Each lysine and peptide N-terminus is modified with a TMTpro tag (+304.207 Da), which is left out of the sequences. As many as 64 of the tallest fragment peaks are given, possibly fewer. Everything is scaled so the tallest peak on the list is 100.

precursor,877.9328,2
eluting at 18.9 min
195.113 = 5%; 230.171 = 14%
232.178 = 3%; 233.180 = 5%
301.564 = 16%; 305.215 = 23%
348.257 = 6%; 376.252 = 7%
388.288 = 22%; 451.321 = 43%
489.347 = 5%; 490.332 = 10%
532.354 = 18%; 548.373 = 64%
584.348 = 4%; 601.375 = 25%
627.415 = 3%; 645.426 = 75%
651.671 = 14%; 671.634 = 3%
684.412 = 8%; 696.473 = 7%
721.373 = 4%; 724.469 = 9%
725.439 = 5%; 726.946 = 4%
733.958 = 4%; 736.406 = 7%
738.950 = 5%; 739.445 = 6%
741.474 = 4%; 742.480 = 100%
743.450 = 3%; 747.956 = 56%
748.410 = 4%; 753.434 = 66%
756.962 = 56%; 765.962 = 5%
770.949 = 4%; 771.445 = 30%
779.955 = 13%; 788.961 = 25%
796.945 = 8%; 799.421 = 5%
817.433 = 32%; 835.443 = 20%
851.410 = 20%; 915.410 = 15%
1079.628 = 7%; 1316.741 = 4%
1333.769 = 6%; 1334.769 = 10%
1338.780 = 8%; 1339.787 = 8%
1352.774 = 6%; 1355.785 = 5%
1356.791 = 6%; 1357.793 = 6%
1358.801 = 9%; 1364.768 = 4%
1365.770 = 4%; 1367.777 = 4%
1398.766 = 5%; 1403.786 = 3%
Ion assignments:
- 742.48: y4
- 645.43: y3
- 548.37: y2
- 451.32: y1
- 601.38: b3-H3PO4
- 305.22: cleaved tag
- 532.35: b2
- 915.41: b5-H3PO4
- 724.47: y4-H2O
- 376.25: b1
- 348.26: a1
- 748.41: b4-H3PO4
- 627.42: y3-H2O
Match: ARS[Phospho]M[Oxidation]S[Phospho]PPPK (high)
PTMs: phosphorylation on S3, oxidation on M4 and phosphorylation on S5; Monoisotopic mass: 1753.8485 Da; Precursor error: +1.5 ppm; Explained intensity: 40%; Protein: Serine/arginine-rich splicing factor 6 (Srsf6, Q3TWW8); Position in protein: 312-320; Neutral mass: 1753.851 Da; Residues the ladder does not order: S3-S5

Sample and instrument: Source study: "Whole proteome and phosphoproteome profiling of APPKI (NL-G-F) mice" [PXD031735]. The sample under study is from Mus musculus. Sample details: material: brain. The proteins had been digested by trypsin. Instrument: Q Exactive HF; fragmentation: HCD.